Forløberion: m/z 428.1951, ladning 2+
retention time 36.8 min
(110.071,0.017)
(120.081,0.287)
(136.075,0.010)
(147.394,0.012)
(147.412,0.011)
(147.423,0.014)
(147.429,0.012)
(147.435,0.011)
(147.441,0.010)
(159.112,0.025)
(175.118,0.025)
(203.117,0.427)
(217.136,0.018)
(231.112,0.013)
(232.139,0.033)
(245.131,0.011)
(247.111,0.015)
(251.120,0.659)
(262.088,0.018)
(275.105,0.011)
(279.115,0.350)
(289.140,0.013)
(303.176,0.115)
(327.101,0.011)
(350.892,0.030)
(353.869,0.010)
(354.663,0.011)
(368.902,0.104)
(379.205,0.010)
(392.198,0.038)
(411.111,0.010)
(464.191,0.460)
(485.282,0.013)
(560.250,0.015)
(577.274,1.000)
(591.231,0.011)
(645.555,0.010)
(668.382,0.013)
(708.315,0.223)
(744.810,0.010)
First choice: none found

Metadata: Conditions of this sample: run type: standard. The spectra were recorded with HCD fragmentation. Sample: chemically synthesised peptides.